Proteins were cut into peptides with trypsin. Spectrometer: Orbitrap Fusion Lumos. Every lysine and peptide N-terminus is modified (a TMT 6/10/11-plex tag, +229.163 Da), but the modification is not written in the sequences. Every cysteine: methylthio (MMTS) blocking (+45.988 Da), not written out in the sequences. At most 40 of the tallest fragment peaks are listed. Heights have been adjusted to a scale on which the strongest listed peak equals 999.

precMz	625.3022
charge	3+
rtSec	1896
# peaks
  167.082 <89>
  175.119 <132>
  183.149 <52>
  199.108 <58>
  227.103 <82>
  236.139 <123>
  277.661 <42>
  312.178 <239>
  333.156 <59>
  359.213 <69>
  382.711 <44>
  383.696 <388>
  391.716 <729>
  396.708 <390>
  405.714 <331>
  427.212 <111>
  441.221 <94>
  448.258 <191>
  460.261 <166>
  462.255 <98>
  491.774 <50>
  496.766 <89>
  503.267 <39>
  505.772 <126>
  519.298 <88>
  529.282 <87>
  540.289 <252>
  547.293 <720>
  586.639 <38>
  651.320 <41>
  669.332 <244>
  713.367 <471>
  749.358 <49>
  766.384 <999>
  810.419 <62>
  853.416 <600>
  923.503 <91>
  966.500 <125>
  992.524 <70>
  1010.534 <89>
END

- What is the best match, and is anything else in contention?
  ETSPS[Phospho]PLSPEVEHR
Est. probability: 0.95
Alternative assignments: none found

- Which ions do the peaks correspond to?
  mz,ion
766.384,y6
547.293,b3
853.416,y7
713.367,b5-H3PO4
383.696,y6²⁺
540.289,y4
669.332,y5
312.178,y2
460.261,b2
175.119,y1
966.500,y8
427.212,y7²⁺
441.221,y3
923.503,b7-H3PO4
1010.534,b8-H3PO4
519.298,a3
529.282,b3-H2O
227.103,internal PE
359.213,b1
810.419,b6-H3PO4
199.108,internal PE-CO
749.358,y6-NH3
651.320,y5-H2O